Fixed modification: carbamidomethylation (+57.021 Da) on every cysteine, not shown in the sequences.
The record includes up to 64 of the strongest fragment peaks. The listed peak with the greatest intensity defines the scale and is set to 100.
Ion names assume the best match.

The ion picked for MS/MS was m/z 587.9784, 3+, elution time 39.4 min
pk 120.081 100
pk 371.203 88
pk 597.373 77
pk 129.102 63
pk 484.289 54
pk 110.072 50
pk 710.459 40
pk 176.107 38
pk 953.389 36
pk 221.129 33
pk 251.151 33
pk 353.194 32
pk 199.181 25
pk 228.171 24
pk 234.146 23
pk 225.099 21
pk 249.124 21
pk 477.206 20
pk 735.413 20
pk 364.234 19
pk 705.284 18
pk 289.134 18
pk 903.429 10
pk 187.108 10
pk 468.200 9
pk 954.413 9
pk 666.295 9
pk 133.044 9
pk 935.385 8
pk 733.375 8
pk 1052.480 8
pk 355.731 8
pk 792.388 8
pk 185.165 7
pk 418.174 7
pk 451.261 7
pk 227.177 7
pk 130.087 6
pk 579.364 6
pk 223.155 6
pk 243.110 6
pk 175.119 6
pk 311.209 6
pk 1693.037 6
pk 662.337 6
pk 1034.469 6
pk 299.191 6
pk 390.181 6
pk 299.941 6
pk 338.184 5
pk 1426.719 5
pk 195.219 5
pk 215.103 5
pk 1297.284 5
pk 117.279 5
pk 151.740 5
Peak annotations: 234.15 y2; 371.20 y3; 484.29 y4; 597.37 y5; 299.19 y5(2+); 710.46 y6; 355.73 y6(2+); 249.12 b2; 666.30 b5; 953.39 b8; 477.21 b8(2+); 1052.48 b9; 129.10 y1-H2O; 130.09 y1-NH3; 353.19 y3-H2O; 579.36 y5-H2O; 935.39 b8-H2O; 468.20 b8-H2O(2+); 1034.47 b9-H2O; 221.13 a2; 187.11 internal-DV-CO; 199.18 internal-II-CO; 215.10 internal-DV; 223.16 internal-IH-CO; 225.10 internal-HS; 227.18 internal-II; 251.15 internal-IH; 289.13 internal-CK; 338.18 internal-IHS; 364.23 internal-IIH; 390.18 internal-TCK; 418.17 internal-CKE; 110.07 imm. H; 120.08 imm. F; 133.04 imm. C(cam)
Top candidate: FTCKEATDVIIIHSK [99%]
Modifications: only the fixed ones
Calculated mass: 1760.9131 Da
Mass error: +0.1 ppm
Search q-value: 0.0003
Organism: Homo sapiens
Observed mass: 1760.913 Da
Order not shown by the fragments: F1-T2, C3-E5, A6-D8, S14-K15

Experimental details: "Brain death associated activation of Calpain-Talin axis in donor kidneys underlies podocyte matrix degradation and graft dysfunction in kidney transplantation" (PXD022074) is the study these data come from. Sample source (organism): Homo sapiens. Protease: trypsin. The experiment used Q Exactive HF as its mass spectrometer.